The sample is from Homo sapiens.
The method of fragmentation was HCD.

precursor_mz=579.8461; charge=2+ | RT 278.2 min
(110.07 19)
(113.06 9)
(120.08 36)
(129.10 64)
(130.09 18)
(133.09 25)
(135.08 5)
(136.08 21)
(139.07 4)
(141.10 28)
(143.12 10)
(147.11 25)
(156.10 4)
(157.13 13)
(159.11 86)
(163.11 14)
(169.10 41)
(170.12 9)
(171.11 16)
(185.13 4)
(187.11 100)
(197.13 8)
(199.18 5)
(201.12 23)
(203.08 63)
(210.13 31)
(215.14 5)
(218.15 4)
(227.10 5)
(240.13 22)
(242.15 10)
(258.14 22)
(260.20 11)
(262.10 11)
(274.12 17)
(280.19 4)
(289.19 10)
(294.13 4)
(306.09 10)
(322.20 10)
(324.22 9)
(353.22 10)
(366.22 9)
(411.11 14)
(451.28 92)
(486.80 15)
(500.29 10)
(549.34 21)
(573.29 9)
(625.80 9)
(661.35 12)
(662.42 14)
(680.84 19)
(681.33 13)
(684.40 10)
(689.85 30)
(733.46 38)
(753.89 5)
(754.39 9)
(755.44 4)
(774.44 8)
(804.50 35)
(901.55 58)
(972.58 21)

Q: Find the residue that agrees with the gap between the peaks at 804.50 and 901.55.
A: Here the gap is 97.05, a match for proline (P) with its residue mass of 97.05.

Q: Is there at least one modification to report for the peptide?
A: No reportable modification.

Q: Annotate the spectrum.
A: 147.11 (y1 +K), 218.15 (y2 +A), 289.19 (y3 +A), 549.34 (y5 +FL), 662.42 (y6 +L), 733.46 (y7 +A), 804.50 (y8 +A), 901.55 (y9 +P), 451.28 (y9++), 972.58 (y10 +A), 486.80 (y10++), 187.11 (b2 +SV), 258.14 (b3 +A), 129.10 (y1-H2O), 130.09 (y1-NH3), 201.12 (y2-NH3), 169.10 (b2-H2O), 240.13 (b3-H2O), 159.11 (a2), 143.12 (VA-CO internal), 157.13 (AL-CO internal), 171.11 (VA internal), 185.13 (AL internal), 353.22 (PAAL internal), 500.29 (PAALF internal), 120.08 (F immonium)

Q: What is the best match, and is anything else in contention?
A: SVAPAALFLAAK
Confidence: very strong, 99%
Not ruled out: -

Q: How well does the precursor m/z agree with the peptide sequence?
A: The m/z should be 579.8477 in theory, so the error is -2.8 ppm.